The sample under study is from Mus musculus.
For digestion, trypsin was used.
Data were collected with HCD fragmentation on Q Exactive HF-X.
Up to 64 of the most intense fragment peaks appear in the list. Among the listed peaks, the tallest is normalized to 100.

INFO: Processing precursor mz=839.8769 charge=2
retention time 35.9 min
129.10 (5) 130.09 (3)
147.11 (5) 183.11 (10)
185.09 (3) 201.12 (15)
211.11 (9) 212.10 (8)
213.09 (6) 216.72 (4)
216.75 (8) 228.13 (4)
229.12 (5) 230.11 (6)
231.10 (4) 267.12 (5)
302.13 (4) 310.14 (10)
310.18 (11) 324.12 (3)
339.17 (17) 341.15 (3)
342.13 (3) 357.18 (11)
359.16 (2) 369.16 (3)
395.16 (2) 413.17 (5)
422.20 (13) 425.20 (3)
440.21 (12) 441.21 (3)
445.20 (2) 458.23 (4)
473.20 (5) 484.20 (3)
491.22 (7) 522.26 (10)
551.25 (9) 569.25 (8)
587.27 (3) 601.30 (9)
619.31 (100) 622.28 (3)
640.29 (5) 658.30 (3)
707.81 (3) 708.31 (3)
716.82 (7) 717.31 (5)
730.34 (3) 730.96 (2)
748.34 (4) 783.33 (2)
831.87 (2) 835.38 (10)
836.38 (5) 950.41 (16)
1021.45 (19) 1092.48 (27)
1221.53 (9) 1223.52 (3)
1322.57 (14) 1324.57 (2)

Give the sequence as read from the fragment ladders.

The neutral mass is 1677.739 Da for the 2+ precursor at m/z 839.8769.

The y ladder begins at 19.018 (water plus a proton) and is read from the C-terminus:
y1 147.11: +128.09 = K
y2 310.18: +163.07 = Y
y3 425.20: +115.02 = D
y4 522.26: +97.06 = P
y5 619.31: +97.05 = P
y6 748.34: +129.03 = E
y7 835.38: +87.04 = S
y8 950.41: +115.03 = D
y9 1021.45: +71.04 = A
y10 1092.48: +71.03 = A
y11 1221.53: +129.05 = E
y12 1322.57: +101.04 = T
End of the y ladder to MH+: 356.18 = residues not identified by this step

Start at 1.007 (a proton) and follow the b series from the N-terminus:
b2 229.12: +228.11 = tentatively D + L/I, or E + V, or M + P, order unknown
b3 357.18: +128.06 = Q
b4 458.23: +101.05 = T
b5 587.27: +129.04 = E
b6 658.30: +71.03 = A

Combined: {228.11}QTEAADSEPPDYK. These steps give only the mass of each gap.

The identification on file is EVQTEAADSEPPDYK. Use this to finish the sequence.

228.11 = EV (calculated 228.111)
Whole peptide: calculated 1677.737 Da, measured 1677.739.

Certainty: 99%
Ions assigned:
* 129.10 = y1-H2O
* 130.09 = y1-NH3
* 147.11 = y1
* 185.09 = internal PD-CO
* 201.12 = a2
* 211.11 = b2-H2O
* 212.10 = internal QT-H2O
* 213.09 = internal PD
* 228.13 = internal VQ
* 229.12 = b2
* 230.11 = internal QT
* 231.10 = internal TE
* 302.13 = internal TEA
* 310.14 = internal PPD
* 310.18 = y2
* 339.17 = b3-H2O
* 341.15 = internal QTE-H2O
* 357.18 = b3
* 359.16 = internal QTE
* 425.20 = y3
* 440.21 = b4-H2O
* 458.23 = b4
* 473.20 = internal PPDY
* 522.26 = y4
* 569.25 = b5-H2O
* 587.27 = b5
* 601.30 = y5-H2O
* 619.31 = y5
* 640.29 = b6-H2O
* 658.30 = b6
* 717.31 = y13-NH3++
* 730.34 = y6-H2O
* 748.34 = y6
* 835.38 = y7
* 950.41 = y8
* 1021.45 = y9
* 1092.48 = y10
* 1221.53 = y11
* 1322.57 = y12